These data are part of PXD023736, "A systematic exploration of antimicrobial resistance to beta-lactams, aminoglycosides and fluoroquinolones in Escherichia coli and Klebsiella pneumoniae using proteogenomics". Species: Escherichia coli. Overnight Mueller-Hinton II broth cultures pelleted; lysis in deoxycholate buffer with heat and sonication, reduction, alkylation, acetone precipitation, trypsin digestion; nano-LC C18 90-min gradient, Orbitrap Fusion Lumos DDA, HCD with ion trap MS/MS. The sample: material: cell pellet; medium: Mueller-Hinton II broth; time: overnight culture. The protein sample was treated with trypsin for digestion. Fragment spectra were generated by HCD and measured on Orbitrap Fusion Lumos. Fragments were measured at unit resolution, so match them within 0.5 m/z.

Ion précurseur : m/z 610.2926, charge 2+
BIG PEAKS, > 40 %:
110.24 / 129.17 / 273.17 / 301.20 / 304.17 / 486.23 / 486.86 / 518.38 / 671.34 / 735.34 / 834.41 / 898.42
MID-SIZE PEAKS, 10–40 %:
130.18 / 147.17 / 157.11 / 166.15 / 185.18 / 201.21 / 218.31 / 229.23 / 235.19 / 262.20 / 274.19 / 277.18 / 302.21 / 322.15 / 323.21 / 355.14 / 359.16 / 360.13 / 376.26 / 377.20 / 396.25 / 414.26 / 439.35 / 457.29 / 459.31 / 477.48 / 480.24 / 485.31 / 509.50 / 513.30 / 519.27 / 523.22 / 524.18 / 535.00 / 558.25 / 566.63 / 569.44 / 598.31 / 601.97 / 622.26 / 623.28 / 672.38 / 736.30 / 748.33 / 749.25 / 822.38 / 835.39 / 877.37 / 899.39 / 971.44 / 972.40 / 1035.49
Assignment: SPHYIVM[Oxidation]NDK (confidence 0.99)
Monoisotopic mass: 1218.5703 Da
Precursor mass error: +0.3 ppm
Matched intensity: 44%
Protein: Glutamate/gamma-aminobutyrate antiporter (gadC, P58229)
Protein's organism: Escherichia coli
Measured neutral mass: 1218.571 Da
Residues the ladder does not order: S1-P2
Peak annotations: 147.17 is y1 +K; 262.20 is y2 +D; 376.26 is y3 +N; 523.22 is y4 +M[Oxidation]; 622.26 is y5 +V; 735.34 is y6 +I; 898.42 is y7 +Y; 1035.49 is y8 +H; 518.38 is y8²⁺; 185.18 is b2 +SP; 322.15 is b3 +H; 485.31 is b4 +Y; 598.31 is b5 +I; 129.17 is y1-H2O; 304.17 is b3-H2O; 157.11 is a2; 457.29 is a4; 359.16 is y3-NH3 or y6-H2O²⁺; 110.24 is Imm-H; 524.18 is y4 iso1; 623.28 is y5 iso1; 736.30 is y6 iso1; 899.39 is y7 iso1